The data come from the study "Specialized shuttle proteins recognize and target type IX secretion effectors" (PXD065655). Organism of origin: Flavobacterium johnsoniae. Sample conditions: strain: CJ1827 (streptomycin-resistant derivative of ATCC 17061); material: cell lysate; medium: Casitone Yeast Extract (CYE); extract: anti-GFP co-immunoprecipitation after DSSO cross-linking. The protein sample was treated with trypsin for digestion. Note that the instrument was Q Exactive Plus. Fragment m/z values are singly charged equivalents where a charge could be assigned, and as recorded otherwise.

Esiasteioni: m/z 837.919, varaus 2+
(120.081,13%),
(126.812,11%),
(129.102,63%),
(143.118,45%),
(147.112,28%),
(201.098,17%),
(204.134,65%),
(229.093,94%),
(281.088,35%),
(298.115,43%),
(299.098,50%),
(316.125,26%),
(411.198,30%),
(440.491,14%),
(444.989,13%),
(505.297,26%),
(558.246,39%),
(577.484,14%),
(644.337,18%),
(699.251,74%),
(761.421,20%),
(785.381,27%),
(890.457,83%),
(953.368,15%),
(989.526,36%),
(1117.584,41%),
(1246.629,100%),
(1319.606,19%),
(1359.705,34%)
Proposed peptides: {"[Carbamidomethyl]-NGSIEQVEQQSTLGK": "fair"}
Fragment matches:
129.102  y1-H2O
147.112  y1
201.098  a2
204.134  y2
229.093  b2
298.115  b3-H2O
299.098  b3-NH3
316.125  b3
411.198  b4-H2O
505.297  y5
558.246  b5
761.421  y7
785.381  b7
890.457  y8
989.526  y9
1117.584  y10
1246.629  y11
1359.705  y12